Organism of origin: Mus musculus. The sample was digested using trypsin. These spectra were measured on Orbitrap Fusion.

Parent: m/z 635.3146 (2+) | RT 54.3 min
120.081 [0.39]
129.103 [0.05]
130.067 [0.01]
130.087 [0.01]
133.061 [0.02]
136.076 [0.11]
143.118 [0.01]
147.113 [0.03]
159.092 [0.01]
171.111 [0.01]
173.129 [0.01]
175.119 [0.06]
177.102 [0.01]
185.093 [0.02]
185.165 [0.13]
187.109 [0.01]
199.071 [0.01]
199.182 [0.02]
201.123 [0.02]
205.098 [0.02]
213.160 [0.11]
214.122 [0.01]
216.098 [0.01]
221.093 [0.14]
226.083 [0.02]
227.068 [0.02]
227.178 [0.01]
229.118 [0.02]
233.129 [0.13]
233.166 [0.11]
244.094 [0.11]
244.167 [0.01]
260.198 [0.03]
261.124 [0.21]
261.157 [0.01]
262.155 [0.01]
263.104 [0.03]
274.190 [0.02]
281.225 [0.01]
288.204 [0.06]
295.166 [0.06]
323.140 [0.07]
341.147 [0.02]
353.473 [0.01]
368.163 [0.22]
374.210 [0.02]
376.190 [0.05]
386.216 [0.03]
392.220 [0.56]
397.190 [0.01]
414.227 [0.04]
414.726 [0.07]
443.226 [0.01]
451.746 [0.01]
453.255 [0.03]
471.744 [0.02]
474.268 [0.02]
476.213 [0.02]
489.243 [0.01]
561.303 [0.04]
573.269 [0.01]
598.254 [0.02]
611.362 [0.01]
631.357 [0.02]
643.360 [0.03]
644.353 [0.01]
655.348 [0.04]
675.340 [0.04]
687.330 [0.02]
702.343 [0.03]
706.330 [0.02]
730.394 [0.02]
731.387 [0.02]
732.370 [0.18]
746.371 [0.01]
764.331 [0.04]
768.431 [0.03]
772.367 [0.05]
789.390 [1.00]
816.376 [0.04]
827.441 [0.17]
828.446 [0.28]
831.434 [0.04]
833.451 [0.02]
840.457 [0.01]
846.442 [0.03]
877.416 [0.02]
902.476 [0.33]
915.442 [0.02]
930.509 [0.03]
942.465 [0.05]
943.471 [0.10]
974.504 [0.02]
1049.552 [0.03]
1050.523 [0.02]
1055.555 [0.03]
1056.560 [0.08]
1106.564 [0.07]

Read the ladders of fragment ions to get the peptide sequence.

With m/z 635.3146 and charge 2+, the precursor has a neutral mass of 1268.615 Da.

We read the y series from the C-terminus, starting from water plus a proton (19.018):
y1 175.119: +156.101 = R
y2 288.204: +113.085 = L/I
y ion 474.268: +186.064 = a gap that may be W, or A + D, or E + G (this step gives no order)
y ion 561.303: +87.035 = S
y ion 675.340: +114.037 = N
y ion 732.370: +57.030 = G
y ion 789.390: +57.020 = G
y ion 902.476: +113.086 = L/I
y ion 1049.552: +147.076 = F
y ion 1106.564: +57.012 = G
Last y -> MH+ (whole peptide): 163.06 = Y

b series, N-terminal end first, starting from the mass of a proton (1.007):
b2 221.093: +220.086 = a gap that may be G + Y (this step gives no order)
b3 368.163: +147.070 = F

Combined: YGFLGGNS(186.064 Da)LR. These steps give only the mass of each gap. Any L could be I.

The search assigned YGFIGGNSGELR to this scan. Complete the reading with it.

186.064 = GE (calculated 186.064)
Total: 1268.615 Da calculated, 1268.615 Da from the precursor.

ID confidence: firm
Peak annotations:
120.08,imm(F)
136.08,imm(Y)
175.12,y1
177.10,GF-CO internal
205.10,GF internal
221.09,b2
288.20,y2
368.16,b3
443.23,y9-NH3^2+
451.75,y9^2+
474.27,y4
561.30,y5
675.34,y6
732.37,y7
772.37,y8-NH3
789.39,y8
902.48,y9
1049.55,y10
1106.56,y11
Likely interfering peptide: VLIDPSSGLPNR, 2+, precursor 634.35. Ions: b2 213.16, y3 386.22, y6 643.36, y7 730.39, y8 827.44, y9 942.47, y10 1055.56